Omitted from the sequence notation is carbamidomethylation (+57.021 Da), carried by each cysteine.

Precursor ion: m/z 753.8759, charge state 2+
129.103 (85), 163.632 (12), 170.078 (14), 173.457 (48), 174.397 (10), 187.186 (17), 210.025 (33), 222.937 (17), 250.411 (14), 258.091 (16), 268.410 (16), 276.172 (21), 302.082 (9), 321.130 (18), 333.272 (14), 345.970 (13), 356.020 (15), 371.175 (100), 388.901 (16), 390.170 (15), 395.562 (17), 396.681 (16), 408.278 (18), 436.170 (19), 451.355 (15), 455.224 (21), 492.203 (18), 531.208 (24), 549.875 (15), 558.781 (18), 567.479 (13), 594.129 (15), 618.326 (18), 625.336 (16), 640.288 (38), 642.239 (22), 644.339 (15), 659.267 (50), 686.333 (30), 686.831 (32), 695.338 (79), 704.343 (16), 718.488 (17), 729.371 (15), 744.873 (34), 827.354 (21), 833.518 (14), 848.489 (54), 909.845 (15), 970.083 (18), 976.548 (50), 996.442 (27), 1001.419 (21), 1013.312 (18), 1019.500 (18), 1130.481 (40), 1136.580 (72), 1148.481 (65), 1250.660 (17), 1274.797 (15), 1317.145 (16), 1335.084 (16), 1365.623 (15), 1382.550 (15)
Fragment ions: 371.175 [b3], 695.338 [b13^2], 1136.580 [y11], 1148.481 [b11], 848.489 [y8], 976.548 [y10], 659.267 [b6], 1130.481 [b11-H2O], 744.873 [precursor-H2O^2], 686.831 [b13-H2O^2 13C], 686.333 [b13-H2O^2], 531.208 [b4], 276.172 [int FK], 1001.419 [b10], 827.354 [b8], 618.326 [int PASSFK], 258.091 [b2], 625.336 [y12^2]
Plausible peptides:
- CPICGAPASSFKLV | very strong
Molecular formula: C66H107N17O19S2 | Monoisotopic mass: 1505.7371 Da | Precursor error: +0.1 ppm | Explained intensity: 46% | Bonds covered: 8 of 13 | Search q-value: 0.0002 | Protein's organism: Dehalococcoides mccartyi | Observed mass: 1505.737 Da

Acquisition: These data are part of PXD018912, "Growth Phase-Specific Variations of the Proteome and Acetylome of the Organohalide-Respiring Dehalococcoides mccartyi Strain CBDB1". Organism: Dehalococcoides mccartyi CBDB1. Sample conditions: strain: CBDB1; material: cells; medium: carbonate-buffered synthetic medium with acetate, hydrogen and 1,2,3-trichlorobenzene. Digestion enzyme: trypsin.